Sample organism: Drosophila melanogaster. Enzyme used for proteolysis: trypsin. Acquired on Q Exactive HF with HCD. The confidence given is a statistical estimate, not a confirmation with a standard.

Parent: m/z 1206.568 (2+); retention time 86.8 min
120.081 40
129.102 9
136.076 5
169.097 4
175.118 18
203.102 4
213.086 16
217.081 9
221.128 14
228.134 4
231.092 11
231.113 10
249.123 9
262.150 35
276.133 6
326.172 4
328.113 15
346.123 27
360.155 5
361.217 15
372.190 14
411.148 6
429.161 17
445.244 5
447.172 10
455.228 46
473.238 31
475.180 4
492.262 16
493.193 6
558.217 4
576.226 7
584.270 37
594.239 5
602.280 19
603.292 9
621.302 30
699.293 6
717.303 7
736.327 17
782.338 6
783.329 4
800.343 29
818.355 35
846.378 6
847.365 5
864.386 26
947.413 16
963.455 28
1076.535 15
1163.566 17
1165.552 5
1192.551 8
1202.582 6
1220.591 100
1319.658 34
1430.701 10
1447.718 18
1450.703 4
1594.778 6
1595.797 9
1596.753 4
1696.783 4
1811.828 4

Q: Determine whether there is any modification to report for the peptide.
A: Modified: yes (cyclisation to pyroglutamate on the N-terminus).

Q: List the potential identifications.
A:
1. (-17.03)-QLFTEDTFQVGSLVQDEMVSR	90%

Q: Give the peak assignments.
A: 120.081 Imm-F; 175.118 y1; 217.081 internal DT; 221.128 internal FT-CO; 228.134 internal QV; 231.113 internal MV; 249.123 internal FT; 262.150 y2; 276.133 internal FQ; 328.113 internal TED-H2O; 346.123 internal TED; 361.217 y3; 372.190 b3; 445.244 a4; 447.172 internal TEDT; 455.228 b4-H2O; 473.238 b4; 492.262 y4; 493.193 internal FTED; 584.270 b5-H2O; 602.280 b5; 603.292 y5-H2O; 621.302 y5; 699.293 b6-H2O; 717.303 b6; 736.327 y6; 800.343 b7-H2O; 818.355 b7; 846.378 y7-H2O; 847.365 y7-NH3; 864.386 y7; 947.413 b8-H2O; 963.455 y8; 1076.535 y9; 1163.566 y10; 1192.551 b10; 1202.582 y11-H2O; 1220.591 y11; 1319.658 y12; 1430.701 y13-NH3; 1447.718 y13; 1594.778 y14

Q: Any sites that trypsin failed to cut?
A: There are none.

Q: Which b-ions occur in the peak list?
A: b3, b4, b5, b6, b7 and b10.

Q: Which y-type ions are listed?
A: y1, y2, y3, y4, y5, y6, y7, y8, y9, y10, y11, y12, y13 and y14.